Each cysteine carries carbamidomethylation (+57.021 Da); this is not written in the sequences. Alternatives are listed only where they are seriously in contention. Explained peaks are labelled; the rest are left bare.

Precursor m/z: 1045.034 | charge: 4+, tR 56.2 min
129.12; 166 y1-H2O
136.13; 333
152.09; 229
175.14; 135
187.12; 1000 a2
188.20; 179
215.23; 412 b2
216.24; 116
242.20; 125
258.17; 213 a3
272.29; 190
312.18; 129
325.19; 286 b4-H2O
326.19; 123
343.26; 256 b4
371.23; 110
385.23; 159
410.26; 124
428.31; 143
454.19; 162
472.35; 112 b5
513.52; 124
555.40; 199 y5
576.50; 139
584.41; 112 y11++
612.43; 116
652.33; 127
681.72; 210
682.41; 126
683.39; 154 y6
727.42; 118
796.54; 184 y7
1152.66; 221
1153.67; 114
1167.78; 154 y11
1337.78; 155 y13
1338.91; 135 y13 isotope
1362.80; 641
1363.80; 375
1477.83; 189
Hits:
1. TIAGEIGSSTMPHKVNPIDFENSEGNLGLSNAVLQHLASK as its M+1 isotope, leaning, 80%
Measured neutral mass: 4176.107 Da (M+1 peak)

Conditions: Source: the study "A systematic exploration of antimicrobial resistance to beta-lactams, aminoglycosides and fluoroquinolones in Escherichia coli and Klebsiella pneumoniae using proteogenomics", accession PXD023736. Sampled organism(s): Escherichia coli. Experimental condition: material: cell pellet; medium: Mueller-Hinton II broth; time: overnight culture. The digestion used trypsin. Spectra were recorded on Orbitrap Fusion Lumos using HCD fragmentation. The fragment scans are low resolution (about ±0.5 m/z).